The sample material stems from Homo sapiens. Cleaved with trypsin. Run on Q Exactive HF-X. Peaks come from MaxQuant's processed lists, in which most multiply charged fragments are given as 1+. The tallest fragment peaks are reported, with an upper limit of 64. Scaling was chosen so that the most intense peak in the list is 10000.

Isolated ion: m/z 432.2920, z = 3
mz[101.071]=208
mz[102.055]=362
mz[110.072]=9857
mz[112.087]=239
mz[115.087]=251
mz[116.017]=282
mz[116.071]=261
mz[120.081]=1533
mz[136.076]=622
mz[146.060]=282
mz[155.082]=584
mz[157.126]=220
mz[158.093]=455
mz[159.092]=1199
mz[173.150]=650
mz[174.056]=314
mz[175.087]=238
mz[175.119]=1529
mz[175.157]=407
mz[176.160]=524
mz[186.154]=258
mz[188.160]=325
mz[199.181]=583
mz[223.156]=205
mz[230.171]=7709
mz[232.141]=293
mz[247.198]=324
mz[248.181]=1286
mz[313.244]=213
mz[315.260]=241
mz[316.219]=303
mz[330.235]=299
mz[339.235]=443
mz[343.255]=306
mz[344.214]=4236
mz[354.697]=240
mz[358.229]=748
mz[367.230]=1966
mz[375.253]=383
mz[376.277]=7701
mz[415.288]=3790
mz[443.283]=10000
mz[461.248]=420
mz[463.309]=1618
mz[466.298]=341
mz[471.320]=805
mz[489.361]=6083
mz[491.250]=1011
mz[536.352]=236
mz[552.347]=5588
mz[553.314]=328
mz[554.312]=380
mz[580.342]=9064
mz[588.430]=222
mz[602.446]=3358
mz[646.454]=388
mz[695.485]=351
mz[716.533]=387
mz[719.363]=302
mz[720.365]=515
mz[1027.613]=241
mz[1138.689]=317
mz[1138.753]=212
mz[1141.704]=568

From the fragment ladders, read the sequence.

From precursor m/z 432.2920 and charge 3+, the neutral mass comes to 1293.854 Da.

y ladder (C-terminus first), start = water + proton (19.018):
y1 376.277: +357.259 = K(+229.16)
y2 489.361: +113.084 = L/I
y3 602.446: +113.085 = L/I
End of the y ladder to MH+: 692.42 = an unassigned stretch

b ladder (N-terminus first), start = proton (1.007):
b1 344.214: +343.207 = N with the terminal +229.16
b2 443.283: +99.069 = V
b3 580.342: +137.059 = H

Between the cleavages of b 580.342 and y 602.446, by the precursor mass: 113.08 = L/I

The peptide that matches is [+229.1629]-NVHILLK[+229.1629], with a calculated mass of 1293.854 Da. The steps do not tell L from I, so the letters chosen there are not shown by the ladders.

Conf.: highly likely, 95%
Peak labels: 376.277 [y1], 489.361 [y2], 602.446 [y3], 344.214 [b1], 443.283 [b2], 580.342 [b3], 316.219 [a1], 415.288 [a2], 552.347 [a3], 110.072 [immonium H], 230.171 [whole tag]